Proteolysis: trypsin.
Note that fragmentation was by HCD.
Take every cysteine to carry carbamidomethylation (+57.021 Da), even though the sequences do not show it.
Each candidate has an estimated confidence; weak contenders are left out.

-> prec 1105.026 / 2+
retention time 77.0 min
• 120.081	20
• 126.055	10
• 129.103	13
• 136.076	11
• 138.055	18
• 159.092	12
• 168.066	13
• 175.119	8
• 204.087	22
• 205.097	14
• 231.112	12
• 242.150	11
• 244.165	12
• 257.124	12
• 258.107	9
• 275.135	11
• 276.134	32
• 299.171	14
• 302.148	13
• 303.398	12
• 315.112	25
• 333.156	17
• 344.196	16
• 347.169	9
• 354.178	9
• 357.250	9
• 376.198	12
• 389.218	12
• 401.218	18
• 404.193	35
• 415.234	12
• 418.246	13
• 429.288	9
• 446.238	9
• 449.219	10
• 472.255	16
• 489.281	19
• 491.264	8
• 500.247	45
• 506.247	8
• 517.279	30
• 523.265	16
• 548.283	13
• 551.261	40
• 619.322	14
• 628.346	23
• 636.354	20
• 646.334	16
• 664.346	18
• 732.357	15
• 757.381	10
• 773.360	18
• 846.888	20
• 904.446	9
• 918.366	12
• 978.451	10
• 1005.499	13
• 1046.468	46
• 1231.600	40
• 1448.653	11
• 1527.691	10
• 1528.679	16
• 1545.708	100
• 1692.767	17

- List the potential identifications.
  * GAIGFAFPGCPETFEKPQQQ	confident, 99%

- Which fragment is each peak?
  - 1545.708: y13
- 500.247: y4
- 1231.600: y10
- 276.134: internal GFA
- 517.279: b6
- 315.112: internal PGC
- 628.346: y5
- 846.888: y14²⁺
- 120.081: immonium F
- 636.354: a7
- 489.281: a6
- 773.360: y13²⁺
- 664.346: b7
- 1692.767: y14
- 1528.679: y13-NH3
- 646.334: b7-H2O
- 732.357: internal PETFEK
- 205.097: internal GF
- 299.171: b4
- 418.246: a5
- 1005.499: y8
- 302.148: internal FPG
- 257.124: y2-H2O
- 389.218: internal AIGF
- 275.135: y2
- 1448.653: y12
- 242.150: b3
- 757.381: y6
- 1527.691: y13-H2O
- 978.451: b10
- 446.238: b5
- 258.107: y2-NH3
- 904.446: y7
- 354.178: internal PQQ